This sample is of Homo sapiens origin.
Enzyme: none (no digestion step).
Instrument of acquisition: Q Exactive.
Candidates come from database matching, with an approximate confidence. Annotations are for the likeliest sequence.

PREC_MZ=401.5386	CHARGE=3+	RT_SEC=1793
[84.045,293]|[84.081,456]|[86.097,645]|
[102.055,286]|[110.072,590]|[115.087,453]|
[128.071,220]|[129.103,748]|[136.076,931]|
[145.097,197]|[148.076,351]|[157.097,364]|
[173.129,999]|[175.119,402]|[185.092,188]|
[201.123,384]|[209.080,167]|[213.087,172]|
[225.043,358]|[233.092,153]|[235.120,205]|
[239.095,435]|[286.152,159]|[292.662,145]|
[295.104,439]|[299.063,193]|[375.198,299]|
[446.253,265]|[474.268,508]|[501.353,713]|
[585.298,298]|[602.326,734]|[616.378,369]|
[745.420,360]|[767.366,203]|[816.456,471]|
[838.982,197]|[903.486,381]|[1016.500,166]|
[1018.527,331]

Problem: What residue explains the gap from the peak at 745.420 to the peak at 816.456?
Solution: Peak-to-peak difference 71.036; matches alanine (A), residue mass 71.037.

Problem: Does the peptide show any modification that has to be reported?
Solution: No modifications to list.

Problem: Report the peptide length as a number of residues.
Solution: It has 11 residues.

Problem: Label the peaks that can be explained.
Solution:
501.35 → y4
616.38 → y5 +D
745.42 → y6 +E
816.46 → y7 +A
903.49 → y8 +S
1018.53 → y9 +D
185.09 → b2 +SP
157.10 → a2
84.05 → imm(E-H2O)
84.08 → imm(K-NH3)
102.06 → imm(E)

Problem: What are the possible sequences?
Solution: SPDSAEDVRKV
How sure: 0.99

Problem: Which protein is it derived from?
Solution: Alpha-2-HS-glycoprotein (AHSG, P02765), residues 135 to 145.

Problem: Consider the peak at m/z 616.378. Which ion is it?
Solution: The peak at m/z 616.378 comes from y5, that is, the last 5 residues (DVRKV), charge 1+.